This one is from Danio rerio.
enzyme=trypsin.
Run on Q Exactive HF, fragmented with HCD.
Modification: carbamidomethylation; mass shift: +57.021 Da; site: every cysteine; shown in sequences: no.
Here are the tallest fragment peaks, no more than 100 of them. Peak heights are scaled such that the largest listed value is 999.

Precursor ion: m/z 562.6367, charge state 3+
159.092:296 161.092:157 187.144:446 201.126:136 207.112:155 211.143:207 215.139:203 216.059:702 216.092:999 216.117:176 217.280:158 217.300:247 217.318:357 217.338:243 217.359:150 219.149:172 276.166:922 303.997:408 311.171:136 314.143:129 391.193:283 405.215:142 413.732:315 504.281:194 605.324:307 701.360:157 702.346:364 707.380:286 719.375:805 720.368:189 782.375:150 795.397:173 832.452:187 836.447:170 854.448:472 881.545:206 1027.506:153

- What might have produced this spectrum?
  TLIHNQFLNTLDTR
Confidence in the match: 0.99

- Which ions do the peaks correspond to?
  - y2, 276.166
- y6, 719.375
- b7, 854.448
- a2, 187.144
- y6-NH3, 702.346
- y5, 605.324
- b6, 707.380
- y3, 391.193
- b2, 215.139
- y4, 504.281
- y7, 832.452
- b7-H2O, 836.447
- y6-H2O, 701.360

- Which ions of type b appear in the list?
  b2, b6 and b7.

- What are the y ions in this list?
  y2, y3, y4, y5, y6 and y7.

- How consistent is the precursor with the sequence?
  Compared with the calculated m/z (562.6372), the error amounts to -0.8 ppm.